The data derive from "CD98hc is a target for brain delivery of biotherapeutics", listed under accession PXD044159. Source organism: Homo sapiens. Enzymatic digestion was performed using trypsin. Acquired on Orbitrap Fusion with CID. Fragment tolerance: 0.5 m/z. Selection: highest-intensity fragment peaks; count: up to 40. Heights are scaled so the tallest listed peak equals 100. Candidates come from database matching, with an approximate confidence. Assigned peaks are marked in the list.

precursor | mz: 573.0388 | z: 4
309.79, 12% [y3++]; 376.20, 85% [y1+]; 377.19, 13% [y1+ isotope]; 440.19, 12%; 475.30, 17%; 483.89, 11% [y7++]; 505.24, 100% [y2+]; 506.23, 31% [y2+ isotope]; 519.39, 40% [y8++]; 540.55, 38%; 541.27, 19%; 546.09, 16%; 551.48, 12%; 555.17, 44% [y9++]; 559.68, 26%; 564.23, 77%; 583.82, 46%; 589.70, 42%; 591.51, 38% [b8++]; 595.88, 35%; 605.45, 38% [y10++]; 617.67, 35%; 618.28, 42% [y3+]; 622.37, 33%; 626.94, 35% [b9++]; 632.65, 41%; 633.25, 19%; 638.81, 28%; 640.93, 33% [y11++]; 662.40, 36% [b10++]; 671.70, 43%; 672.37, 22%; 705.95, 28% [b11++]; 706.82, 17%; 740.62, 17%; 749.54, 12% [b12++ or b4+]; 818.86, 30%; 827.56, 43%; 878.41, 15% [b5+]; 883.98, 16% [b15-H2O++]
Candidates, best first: {"[+229.1629]-DFEQEMATAASSSSLEK[+229.1629]": "99%"}
Modifications: a TMT 6/10/11-plex tag on the N-terminus and a TMT 6/10/11-plex tag on K17
Monoisotopic mass: 2288.1248 Da
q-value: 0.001
Neutral mass: 2288.126 Da